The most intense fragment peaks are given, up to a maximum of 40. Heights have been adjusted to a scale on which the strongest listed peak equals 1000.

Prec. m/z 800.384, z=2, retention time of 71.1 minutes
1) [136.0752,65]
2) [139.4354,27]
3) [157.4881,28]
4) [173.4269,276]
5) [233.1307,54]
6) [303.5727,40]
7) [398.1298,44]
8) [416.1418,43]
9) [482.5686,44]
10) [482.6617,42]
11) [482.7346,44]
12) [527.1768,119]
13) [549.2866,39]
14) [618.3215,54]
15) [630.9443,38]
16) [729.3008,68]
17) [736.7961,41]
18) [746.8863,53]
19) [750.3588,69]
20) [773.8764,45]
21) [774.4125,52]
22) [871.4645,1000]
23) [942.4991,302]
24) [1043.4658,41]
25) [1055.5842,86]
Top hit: ENGDELAPGVNETVR (highly likely)
PTMs: none; Molecular formula: C65H106N20O27; Backbone bonds with an ion: 6 of 14; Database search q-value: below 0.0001; Protein: DNA-directed RNA polymerase (rpoB, C0D8B7); Residues: 903-917; Neutral mass: 1598.753 Da; Order not shown by the fragments: E1-D4, G9-V10, N11-R15
Fragment ions: 618.3215 -> y5, 774.4125 -> y7, 871.4645 -> y8, 942.4991 -> y9, 1055.5842 -> y10, 416.1418 -> b4, 729.3008 -> b7, 398.1298 -> b4-H2O, 527.1768 -> b5-H2O

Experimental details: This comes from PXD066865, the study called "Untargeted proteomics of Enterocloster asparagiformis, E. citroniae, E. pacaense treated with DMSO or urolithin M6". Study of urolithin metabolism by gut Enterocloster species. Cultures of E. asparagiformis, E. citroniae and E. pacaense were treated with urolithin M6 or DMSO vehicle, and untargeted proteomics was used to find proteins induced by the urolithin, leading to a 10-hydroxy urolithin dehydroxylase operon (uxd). Recorded for this sample: material: cell lysate; treatment: vehicle (DMSO); time: 4 h. Proteins were proteolysed with trypsin. Instrument used: Orbitrap Fusion.